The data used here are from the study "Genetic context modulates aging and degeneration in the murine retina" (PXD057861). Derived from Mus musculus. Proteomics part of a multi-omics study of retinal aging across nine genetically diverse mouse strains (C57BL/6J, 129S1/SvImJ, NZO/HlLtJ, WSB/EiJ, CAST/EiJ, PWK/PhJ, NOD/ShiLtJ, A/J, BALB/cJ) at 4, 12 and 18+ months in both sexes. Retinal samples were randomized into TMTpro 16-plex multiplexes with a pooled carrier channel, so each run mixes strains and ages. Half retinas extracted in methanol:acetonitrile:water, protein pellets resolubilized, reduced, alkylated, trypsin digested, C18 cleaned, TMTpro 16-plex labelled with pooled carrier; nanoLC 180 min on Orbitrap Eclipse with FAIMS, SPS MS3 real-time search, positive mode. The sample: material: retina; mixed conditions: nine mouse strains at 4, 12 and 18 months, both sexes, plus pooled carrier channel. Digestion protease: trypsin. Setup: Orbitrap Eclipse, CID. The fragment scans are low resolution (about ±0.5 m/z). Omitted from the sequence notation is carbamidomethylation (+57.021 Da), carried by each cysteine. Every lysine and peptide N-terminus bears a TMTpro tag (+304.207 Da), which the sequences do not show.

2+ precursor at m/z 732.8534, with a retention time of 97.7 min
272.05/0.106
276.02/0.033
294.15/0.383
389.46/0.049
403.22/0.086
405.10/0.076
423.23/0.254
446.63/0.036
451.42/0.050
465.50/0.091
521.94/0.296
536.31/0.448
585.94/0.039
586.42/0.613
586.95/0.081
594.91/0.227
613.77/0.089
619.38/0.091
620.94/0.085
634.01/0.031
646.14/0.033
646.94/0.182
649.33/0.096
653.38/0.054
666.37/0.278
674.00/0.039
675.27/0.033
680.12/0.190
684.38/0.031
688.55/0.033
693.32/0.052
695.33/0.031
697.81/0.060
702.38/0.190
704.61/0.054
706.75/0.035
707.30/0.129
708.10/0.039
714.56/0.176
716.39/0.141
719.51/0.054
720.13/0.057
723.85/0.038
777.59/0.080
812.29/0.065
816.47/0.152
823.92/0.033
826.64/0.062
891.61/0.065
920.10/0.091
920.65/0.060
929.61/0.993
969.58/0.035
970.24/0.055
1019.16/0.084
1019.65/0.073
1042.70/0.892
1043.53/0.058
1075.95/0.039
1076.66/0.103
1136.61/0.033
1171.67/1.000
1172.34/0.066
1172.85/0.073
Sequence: GYQYILECD
Estimated confidence: firm, 99%
Elemental formula: C59[13C]7H98N12[15N]2O21S
Precursor mass error: -0.3 ppm
Cleavages seen: 5 of 8
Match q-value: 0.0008
Cleavage: one end was not made by the enzyme
Order taken from the database: G1-Q3, C8-D9
Matched peaks: 294.15 is y2, 405.10 is y3-H2O, 423.23 is y3, 536.31 is y4, 649.33 is y5, 653.38 is b3, 816.47 is b4, 929.61 is b5, 1042.70 is b6, 1043.53 is b6 iso1, 1171.67 is b7